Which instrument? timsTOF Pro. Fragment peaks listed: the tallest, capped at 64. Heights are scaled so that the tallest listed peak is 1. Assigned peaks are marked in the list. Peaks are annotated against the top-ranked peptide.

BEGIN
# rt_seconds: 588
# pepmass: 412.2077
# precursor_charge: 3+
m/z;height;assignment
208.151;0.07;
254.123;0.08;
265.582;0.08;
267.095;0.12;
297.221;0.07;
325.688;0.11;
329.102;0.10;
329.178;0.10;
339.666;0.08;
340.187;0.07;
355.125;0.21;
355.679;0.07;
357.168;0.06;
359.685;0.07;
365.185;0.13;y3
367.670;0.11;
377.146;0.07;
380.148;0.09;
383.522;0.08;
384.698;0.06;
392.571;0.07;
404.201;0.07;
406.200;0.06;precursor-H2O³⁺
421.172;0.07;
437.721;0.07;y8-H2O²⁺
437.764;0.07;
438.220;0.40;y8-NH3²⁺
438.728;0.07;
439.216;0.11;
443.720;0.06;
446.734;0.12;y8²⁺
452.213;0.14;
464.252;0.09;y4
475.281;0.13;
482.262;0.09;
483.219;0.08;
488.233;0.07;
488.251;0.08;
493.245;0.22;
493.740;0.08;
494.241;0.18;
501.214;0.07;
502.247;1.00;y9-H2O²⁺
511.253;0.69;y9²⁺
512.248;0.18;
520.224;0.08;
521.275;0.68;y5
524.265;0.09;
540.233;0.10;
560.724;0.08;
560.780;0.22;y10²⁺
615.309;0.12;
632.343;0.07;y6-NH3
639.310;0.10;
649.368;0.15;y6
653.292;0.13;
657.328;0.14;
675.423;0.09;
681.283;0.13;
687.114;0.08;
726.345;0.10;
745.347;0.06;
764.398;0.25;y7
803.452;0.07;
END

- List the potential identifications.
  #1 GGVEQDKGVSMK (confidence 99%)

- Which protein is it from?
  LIM domain-containing protein A-like isoform X1 (LOC101511316, A0A1S2Z626, Cicer arietinum), residues 782 to 793.

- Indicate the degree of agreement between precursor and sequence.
  Taking 412.2081 as the calculated m/z, the error equals -0.9 ppm.

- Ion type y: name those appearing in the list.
  y3, y4, y5, y6, y7, y8, y9 and y10.

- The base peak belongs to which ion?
  The ion at m/z 502.247 is y9-H2O²⁺, corresponding to the last 9 residues (EQDKGVSMK), charge 2+ after loss of water.